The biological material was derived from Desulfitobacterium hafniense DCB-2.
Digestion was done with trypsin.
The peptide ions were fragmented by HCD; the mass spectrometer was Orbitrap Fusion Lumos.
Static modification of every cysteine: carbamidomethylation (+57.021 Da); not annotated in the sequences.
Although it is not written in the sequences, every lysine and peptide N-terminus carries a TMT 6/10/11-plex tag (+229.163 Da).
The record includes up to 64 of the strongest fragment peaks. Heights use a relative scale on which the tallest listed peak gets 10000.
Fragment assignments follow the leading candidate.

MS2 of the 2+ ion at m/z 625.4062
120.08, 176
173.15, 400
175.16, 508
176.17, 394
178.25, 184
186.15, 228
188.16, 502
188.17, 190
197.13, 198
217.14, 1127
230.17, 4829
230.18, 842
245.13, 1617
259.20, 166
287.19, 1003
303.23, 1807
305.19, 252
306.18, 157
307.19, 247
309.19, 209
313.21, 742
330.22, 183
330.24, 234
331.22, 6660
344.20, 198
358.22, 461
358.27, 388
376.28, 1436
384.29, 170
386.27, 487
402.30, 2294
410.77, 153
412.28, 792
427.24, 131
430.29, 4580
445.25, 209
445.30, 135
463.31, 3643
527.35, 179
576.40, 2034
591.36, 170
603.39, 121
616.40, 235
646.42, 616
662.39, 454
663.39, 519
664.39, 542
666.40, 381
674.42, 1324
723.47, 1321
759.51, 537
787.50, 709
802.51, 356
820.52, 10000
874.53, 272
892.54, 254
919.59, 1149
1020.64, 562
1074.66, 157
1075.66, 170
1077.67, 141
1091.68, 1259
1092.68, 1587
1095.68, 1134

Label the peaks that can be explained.
120.08	F immonium
197.13	internal VP
217.14	internal PF-CO
230.17	intact tag
245.13	internal PF
303.23	a1+
331.22	b1+
344.20	internal VPF
358.22	internal PFI
358.27	y1-H2O+
376.28	y1+
402.30	a2+
410.77	y5++
412.28	b2-H2O+
430.29	b2+
445.25	internal PFIS
445.30	y2-H2O+
463.31	y2+
527.35	b3+
576.40	y3+
616.40	precursor-H2O++
646.42	a4+
674.42	b4+
723.47	y4+
759.51	a5+
787.50	b5+
802.51	y5-H2O+
820.52	y5+
874.53	b6+
919.59	y6+

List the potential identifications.
TVPFISK (confident, 99%)

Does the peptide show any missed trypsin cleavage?
None were missed.

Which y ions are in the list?
y1, y2, y3, y4, y5 and y6.